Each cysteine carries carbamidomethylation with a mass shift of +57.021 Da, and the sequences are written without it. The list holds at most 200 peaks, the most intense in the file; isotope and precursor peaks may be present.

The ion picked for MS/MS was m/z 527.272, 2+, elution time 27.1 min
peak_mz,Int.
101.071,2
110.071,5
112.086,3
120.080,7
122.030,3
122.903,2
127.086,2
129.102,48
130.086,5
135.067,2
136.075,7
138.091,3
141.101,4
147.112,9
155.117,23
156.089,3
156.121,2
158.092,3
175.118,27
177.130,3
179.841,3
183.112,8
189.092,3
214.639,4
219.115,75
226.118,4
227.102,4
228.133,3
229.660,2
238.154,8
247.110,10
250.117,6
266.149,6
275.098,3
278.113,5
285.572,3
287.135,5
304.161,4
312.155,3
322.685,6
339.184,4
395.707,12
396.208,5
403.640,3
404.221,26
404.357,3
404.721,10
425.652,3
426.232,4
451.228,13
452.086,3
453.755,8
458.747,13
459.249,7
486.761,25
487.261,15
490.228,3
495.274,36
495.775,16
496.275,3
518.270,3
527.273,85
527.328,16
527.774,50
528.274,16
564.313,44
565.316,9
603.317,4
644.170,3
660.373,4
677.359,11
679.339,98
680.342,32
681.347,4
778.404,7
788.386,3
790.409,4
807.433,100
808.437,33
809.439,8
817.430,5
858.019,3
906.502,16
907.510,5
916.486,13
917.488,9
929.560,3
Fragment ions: y1+ +R = 175.12, y2+ +E = 304.16, y3+ +F = 451.23, y4+ +L = 564.31, y5+ +D = 679.34, y6+ +K = 807.43, y6++ = 404.22, y7+ +V = 906.50, y7++ = 453.76, b2+ +M(ox)V = 247.11, b4+ +KD = 490.23, b5+ +L = 603.32, y1-NH3+ = 158.09, y2-NH3+ = 287.14, y6-NH3+ = 790.41, y6-NH3++ = 395.71, b2-CH4SO+ = 183.11, b4-CH4SO+ = 426.23, a2+ = 219.12, p-CH4SO++ = 495.27, p-H2O++ = 518.27, p++ = 527.27, imm R-NH3 = 112.09, imm F = 120.08, y6-NH3++ iso1 = 396.21, y6++ iso1 = 404.72, p-CH4SO++ iso1 = 495.78, p-CH4SO++ iso2 = 496.28, p++ iso1 = 527.77, p++ iso2 = 528.27, y4+ iso1 = 565.32, y5+ iso1 = 680.34, y5+ iso2 = 681.35, y6+ iso1 = 808.44, y6+ iso2 = 809.44, y7+ iso1 = 907.51
Putative peptide: M(ox)VKDLFER, firm
Formula: C46H76N12O14S; Calculated mass: 1052.5325 Da; Bond coverage: 7 of 7; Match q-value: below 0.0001; Protein's organism: Flavobacterium johnsoniae; Observed mass: 1052.529 Da; Order taken from the database: none

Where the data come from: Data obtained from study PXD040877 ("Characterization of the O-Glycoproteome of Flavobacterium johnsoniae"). The sample originates from Flavobacterium johnsoniae UW101. Protease for the digest: trypsin. Instrument used: Orbitrap Fusion Lumos.